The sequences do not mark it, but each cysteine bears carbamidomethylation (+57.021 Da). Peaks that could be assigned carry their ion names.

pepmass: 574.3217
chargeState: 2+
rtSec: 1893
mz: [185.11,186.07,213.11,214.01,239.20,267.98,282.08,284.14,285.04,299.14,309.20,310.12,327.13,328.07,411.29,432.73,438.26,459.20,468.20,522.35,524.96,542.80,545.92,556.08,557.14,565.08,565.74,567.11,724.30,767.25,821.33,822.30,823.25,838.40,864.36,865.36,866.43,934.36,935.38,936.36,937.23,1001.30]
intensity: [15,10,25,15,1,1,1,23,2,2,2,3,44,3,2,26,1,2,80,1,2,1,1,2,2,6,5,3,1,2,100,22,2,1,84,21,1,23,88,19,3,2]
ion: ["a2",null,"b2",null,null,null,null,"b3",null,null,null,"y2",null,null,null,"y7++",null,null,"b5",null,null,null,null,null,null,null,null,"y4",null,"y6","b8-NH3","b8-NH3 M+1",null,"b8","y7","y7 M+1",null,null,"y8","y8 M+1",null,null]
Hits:
1. VIAPSLEQYK	99%
PTMs: none; Molecular formula: C53H86N12O16; Monoisotopic mass: 1146.6285 Da; Explained intensity: 79%; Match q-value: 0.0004; Precursor neutral mass: 1146.629 Da; Order taken from the database: V1-I2, E7-Q8, Y9-K10

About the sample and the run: Precursors were fragmented using CID; instrument: Orbitrap Fusion ETD. Fragment tolerance: 0.5 m/z. Source: synthetic peptides.